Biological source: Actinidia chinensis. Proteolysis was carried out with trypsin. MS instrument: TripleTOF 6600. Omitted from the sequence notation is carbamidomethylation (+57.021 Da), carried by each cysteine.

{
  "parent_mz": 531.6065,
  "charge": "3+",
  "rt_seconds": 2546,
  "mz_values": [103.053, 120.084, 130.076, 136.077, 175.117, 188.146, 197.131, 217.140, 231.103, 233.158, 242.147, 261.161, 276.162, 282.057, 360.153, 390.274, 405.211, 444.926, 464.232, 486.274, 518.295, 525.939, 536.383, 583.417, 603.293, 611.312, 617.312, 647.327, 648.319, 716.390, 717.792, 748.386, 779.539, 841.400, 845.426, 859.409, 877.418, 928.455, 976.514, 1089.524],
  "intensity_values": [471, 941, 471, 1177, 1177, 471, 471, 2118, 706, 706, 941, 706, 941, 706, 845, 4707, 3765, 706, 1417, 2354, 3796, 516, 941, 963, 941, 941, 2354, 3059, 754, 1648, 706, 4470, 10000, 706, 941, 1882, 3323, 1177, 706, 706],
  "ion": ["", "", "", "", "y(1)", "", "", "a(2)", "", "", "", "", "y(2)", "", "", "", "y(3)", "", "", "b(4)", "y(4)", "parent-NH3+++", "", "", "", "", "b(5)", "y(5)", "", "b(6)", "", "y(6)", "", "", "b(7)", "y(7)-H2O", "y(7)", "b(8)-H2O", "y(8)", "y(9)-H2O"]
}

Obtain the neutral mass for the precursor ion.
Using (m/z − 1.00728) × 3, the mass is 1591.798 Da.

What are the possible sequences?
MLIQMVETELETR [0.99]

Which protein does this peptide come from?
Pyrophosphate--fructose 6-phosphate 1-phosphotransferase subunit beta (PFP-BETA, A0A2R6QCT0), residues 410 to 422.

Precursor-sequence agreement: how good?
The expected m/z is 531.6056, making the error +1.7 ppm.

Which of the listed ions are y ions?
y1, y2, y3, y4, y5, y6, y7 and y8.

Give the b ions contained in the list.
b4, b5, b6 and b7.